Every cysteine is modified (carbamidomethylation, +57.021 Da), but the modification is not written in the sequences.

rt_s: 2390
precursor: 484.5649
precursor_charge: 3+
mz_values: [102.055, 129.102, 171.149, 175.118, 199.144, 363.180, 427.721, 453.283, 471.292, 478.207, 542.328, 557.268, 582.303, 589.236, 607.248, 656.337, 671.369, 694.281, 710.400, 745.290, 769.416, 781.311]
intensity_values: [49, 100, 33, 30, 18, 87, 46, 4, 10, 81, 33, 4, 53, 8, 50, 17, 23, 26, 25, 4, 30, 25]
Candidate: KLQTAESSEDGMR
Match probability: 0.99
Modified residues: none; Molecular formula: C57H98N18O24S; Theoretical neutral mass: 1450.6722 Da; Intensity explained: 56%; Cleavages seen: 8 of 12; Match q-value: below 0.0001; From protein: DNA topoisomerase 1 (topA, Q88KZ9); Organism: Pseudomonas putida; Measured neutral mass: 1450.673 Da; Stretches of unproven order: K1-T4, G11-M12
Labelled peaks: 102.055 is immonium E | 175.118 is y1 | 363.180 is y3 | 453.283 is b4-H2O | 471.292 is b4 | 478.207 is y4 | 542.328 is b5 | 589.236 is y5-H2O | 607.248 is y5 | 671.369 is b6 | 694.281 is y6 | 781.311 is y7

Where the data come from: The sample comes from Pseudomonas putida KT2440. Proteins were digested with trypsin. The instrument was LTQ Orbitrap XL.